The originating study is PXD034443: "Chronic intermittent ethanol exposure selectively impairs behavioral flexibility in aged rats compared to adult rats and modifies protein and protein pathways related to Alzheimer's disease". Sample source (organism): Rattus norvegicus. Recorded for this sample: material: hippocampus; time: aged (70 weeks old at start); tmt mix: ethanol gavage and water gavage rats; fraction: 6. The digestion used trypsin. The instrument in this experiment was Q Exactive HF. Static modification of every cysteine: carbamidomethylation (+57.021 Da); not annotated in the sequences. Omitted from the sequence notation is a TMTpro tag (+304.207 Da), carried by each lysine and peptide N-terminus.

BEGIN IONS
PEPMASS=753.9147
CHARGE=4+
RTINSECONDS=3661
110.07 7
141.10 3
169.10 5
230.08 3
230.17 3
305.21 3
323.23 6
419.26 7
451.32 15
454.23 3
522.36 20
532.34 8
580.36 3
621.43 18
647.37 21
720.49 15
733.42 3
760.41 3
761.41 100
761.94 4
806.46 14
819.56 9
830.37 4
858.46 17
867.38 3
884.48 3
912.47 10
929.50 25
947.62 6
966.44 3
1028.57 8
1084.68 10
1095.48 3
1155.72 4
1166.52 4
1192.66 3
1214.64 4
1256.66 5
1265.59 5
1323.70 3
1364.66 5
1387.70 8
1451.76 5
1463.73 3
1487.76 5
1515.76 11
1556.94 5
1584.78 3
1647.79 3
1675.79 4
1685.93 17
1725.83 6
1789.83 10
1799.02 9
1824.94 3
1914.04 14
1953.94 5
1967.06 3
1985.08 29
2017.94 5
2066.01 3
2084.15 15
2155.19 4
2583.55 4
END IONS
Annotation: 451.32 [y1 +K], 522.36 [y2 +A], 621.43 [y3 +V], 720.49 [y4 +V], 819.56 [y5 +V], 947.62 [y6 +Q], 1084.68 [y7 +H], 1155.72 [y8 +A], 761.94 [y11^2+ +TEH], 1685.93 [y12 +Y], 1799.02 [y13 +I], 1914.04 [y14 +D], 1985.08 [y15 +A], 2084.15 [y16 +V], 2155.19 [y17 +A], 419.26 [b1 +N], 532.34 [b2 +I], 647.37 [b3 +D], 761.41 [b4 +N], 858.46 [b5 +P], 929.50 [b6 +A], 1028.57 [b7 +V], 1214.64 [b9 +AD], 2066.01 [b16], 1967.06 [y15-18], 912.47 [b6-17], 733.42 [a4], 141.10 [int(PA-28)], 169.10 [int(PA)], 230.08 [int(DN)], 454.23 [int(PAVAD)], 110.07 [immonium H], 305.21 [tag ion]
Top hit: NIDNPAVADIYTEHAHQVVVAK
Chance of being right: 99%
Competing matches: none
PTMs: only the fixed ones
Precursor mass error: -1.0 ppm
Share of listed intensity explained: 74%
Bonds covered: 19 of 21
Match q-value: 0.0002
Protein's organism: Rattus norvegicus
Observed mass: 3011.630 Da
Stretches of unproven order: T12-H14